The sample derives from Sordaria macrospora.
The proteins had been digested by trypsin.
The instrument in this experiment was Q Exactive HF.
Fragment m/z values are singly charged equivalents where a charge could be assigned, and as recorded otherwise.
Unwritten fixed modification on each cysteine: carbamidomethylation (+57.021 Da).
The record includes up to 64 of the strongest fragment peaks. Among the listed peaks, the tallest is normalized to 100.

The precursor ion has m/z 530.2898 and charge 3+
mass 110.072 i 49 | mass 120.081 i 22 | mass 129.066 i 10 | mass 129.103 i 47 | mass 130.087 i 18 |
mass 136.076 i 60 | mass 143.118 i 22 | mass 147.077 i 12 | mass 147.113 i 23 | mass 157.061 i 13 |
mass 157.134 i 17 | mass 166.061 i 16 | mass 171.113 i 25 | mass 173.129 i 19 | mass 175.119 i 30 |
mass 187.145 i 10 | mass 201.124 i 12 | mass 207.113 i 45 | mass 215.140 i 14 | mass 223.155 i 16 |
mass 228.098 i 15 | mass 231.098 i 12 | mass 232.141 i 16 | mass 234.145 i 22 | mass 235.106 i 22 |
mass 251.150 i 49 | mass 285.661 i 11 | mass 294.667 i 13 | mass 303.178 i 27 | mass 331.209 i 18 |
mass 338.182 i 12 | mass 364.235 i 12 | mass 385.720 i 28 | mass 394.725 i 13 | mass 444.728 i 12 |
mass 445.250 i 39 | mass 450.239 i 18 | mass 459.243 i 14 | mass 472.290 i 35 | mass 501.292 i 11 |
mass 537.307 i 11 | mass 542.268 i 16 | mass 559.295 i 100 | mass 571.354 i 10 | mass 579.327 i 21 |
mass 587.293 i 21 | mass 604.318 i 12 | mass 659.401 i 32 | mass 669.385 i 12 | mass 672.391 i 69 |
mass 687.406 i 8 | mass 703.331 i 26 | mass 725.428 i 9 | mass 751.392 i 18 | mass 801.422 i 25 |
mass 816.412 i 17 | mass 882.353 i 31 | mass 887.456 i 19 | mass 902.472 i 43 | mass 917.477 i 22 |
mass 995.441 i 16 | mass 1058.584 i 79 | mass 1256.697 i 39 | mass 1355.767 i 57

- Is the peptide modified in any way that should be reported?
  Modifications to report: none.

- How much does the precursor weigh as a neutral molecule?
  First m/z − 1.00728, then × 3: 1587.848 Da.

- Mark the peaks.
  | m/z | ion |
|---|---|
| 110.072 | imm(H) |
| 173.129 | int VT-CO |
| 175.119 | y1 |
| 201.124 | int VT |
| 223.155 | a2 |
| 231.098 | int TE |
| 232.141 | y2 |
| 251.150 | b2 |
| 285.661 | b5-H2O²⁺ |
| 294.667 | b5²⁺ |
| 331.209 | y3 |
| 338.182 | int LHS |
| 364.235 | b3 |
| 385.720 | b7-H2O²⁺ |
| 394.725 | b7²⁺ |
| 445.250 | y4 |
| 450.239 | b8-H2O²⁺ |
| 459.243 | b8²⁺ |
| 501.292 | b4 |
| 542.268 | y5-NH3 |
| 559.295 | y5 |
| 604.318 | y11-H2O²⁺ |
| 669.385 | b6-H2O |
| 801.422 | y7 |
| 902.472 | y8 |
| 917.477 | b8 |

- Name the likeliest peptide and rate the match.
  IHLHSVTELNNVGR (99%)

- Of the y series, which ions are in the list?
  y1, y2, y3, y4, y5, y7 and y8.

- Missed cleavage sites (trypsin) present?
  The peptide contains none.